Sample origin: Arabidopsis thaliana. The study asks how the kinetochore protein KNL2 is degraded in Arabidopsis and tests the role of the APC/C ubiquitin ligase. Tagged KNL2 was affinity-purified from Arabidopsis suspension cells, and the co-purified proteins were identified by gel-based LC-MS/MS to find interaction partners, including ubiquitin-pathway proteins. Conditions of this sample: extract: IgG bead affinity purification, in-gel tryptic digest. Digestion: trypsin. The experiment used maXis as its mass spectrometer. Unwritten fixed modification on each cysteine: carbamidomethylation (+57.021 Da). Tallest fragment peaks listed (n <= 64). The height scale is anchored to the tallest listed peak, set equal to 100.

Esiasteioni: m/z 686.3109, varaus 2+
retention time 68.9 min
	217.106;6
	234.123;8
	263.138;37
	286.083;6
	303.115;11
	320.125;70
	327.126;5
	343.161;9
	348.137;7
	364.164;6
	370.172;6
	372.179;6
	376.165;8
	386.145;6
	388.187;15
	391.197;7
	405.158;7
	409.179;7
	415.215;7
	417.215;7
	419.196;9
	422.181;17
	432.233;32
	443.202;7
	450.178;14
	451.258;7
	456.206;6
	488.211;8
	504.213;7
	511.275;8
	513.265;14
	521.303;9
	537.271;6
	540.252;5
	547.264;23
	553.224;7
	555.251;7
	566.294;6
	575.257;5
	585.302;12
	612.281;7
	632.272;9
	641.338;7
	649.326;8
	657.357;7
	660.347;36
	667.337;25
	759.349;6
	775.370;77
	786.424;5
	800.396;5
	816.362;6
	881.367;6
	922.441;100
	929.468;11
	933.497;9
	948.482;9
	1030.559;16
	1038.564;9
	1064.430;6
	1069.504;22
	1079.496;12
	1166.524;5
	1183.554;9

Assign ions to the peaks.
286.083: b3-NH3 | 303.115: b3 | 388.187: y6^2 | 415.215: y3-NH3 | 422.181: a4 | 432.233: y3 | 450.178: b4 | 547.264: y4 | 660.347: y5 | 775.370: y6 | 922.441: y7 | 1069.504: y8 | 1166.524: y9-NH3 | 1183.554: y9

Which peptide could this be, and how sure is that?
GMNFFDLDAWR (99%)

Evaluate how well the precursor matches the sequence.
Theoretical m/z 686.3112; mass error -0.4 ppm.

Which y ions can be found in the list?
y3, y4, y5, y6, y7, y8 and y9.

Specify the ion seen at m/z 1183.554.
The signal at m/z 1183.554 corresponds to y9, namely the last 9 residues (NFFDLDAWR), charge 1+.